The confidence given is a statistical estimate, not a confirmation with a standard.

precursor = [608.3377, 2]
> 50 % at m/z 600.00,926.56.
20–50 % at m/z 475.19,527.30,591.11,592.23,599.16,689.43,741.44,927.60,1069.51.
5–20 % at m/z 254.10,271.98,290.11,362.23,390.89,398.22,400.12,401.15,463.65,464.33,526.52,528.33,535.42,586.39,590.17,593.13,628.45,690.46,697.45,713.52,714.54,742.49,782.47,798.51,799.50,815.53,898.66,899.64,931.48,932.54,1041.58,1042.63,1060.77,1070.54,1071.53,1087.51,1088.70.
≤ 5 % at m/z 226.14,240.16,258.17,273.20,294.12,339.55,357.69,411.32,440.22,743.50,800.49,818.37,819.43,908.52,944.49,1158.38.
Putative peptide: RQLETLGQE(me)K - highly likely, 90%
PTMs: methylation on E9 | Chemical formula: C51H90N16O18 | Theoretical neutral mass: 1214.6619 Da | Cleavages seen: 8 of 9 | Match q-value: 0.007 | Neutral mass: 1214.661 Da | Order taken from the database: R1-Q2
Identified fragments:
- y_2, 290.11
- b_3, 398.22
- y_4, 475.19
- b_4, 527.30
- b_4 iso1, 528.33
- p-H2O 2+, 599.16
- b_5, 628.45
- y_6, 689.43
- y_6 iso1, 690.46
- a_6, 713.52
- b_6, 741.44
- b_6 iso1, 742.49
- b_7, 798.51
- b_7 iso1, 799.50
- y_7, 818.37
- b_8-H2O, 908.52
- b_8, 926.56
- b_8 iso1, 927.60
- y_8, 931.48
- y_8 iso1, 932.54
- y_9-H2O or a_9, 1041.58
- y_9-NH3, 1042.63
- b_9, 1069.51
- b_9 iso1, 1070.54

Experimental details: Sample source (organism): Homo sapiens. The sample: strain: MCF-7; material: cells; extract: immunoprecipitate, in-gel trypsin digest. Digestion of the proteins employed trypsin. The fragment scans are low resolution (about ±0.5 m/z).